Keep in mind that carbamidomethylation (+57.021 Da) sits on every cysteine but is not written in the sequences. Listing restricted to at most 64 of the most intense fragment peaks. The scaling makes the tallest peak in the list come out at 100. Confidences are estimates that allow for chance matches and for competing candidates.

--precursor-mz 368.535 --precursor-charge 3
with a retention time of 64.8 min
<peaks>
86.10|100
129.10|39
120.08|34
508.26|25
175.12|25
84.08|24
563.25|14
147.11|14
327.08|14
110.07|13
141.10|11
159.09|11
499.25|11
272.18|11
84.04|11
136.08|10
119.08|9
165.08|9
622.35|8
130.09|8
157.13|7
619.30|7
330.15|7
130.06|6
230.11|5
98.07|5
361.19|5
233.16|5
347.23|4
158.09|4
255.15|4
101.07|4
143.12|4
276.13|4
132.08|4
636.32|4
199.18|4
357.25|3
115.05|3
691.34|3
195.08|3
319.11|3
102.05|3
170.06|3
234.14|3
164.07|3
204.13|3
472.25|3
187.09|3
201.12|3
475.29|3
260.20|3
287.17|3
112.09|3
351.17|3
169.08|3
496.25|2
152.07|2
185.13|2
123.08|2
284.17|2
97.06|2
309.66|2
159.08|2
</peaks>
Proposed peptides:
* LWLKPDM[+15.9949]GK (secure)
Elemental formula: C51H82N12O13S | Theoretical neutral mass: 1102.5845 Da | Share of listed intensity explained: 44% | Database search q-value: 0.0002 | Source protein: Rabphilin-3A (Rph3a, P47708) | Species: Mus musculus
Explained peaks:
mz,ion
84.08,imm K-NH3
86.10,imm L/I
129.10,y1-H2O
130.09,y1-NH3
147.11,y1
159.09,imm W
204.13,y2
272.18,a2
287.17,y3-CH4SO
351.17,y3
499.25,y5-CH4SO
563.25,y5
691.34,y6

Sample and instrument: Source species: Mus musculus. The sample: treatment: proximity labeling with Lamp1 bait. Proteolytic enzyme: trypsin. Which instrument and fragmentation? Q Exactive and HCD.